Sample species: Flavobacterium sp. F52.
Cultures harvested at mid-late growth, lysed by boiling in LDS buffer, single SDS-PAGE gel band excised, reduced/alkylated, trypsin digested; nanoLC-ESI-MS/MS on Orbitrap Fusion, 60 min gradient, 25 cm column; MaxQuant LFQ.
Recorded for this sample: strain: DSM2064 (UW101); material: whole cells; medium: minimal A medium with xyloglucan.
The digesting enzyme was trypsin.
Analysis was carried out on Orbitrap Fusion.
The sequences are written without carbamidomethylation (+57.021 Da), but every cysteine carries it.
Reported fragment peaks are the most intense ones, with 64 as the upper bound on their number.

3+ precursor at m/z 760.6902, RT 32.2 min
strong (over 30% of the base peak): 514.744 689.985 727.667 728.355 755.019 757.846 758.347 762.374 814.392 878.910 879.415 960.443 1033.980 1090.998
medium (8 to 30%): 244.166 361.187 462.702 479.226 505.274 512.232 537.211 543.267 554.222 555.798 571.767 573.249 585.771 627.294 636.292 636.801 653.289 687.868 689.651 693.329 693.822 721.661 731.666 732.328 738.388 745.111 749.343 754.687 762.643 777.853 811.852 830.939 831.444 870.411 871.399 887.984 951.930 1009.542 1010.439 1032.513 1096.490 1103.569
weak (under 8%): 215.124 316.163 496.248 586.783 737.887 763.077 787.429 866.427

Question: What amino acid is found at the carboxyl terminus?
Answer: The residue is lysine (K).

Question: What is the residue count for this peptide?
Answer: Residue count: 18.

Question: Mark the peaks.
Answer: y2 = 244.166, y6 = 728.355, y8++ = 514.744, y11++ = 693.329, y12++ = 757.846, y13++ = 814.392, y14++ = 878.910, y15++ = 960.443, y16++ = 1033.980, y16+++ = 689.651, y17++ = 1090.998, y17+++ = 727.667, b3 = 361.187, b5 = 653.289, y10-H2O++ = 627.294, y15-NH3++ = 951.930, b6-NH3 = 749.343, b13-NH3++ = 811.852, b16-NH3++ = 1010.439, prec-H2O+++ = 754.687, prec-NH3+++ = 755.019, int. NFYE = 554.222, y16+++ 13C = 689.985, y12++ 13C = 758.347, y14++ 13C = 879.415

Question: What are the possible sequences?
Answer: VNFYEIENKDYHSFYSPK
Conf.: near certain, 99%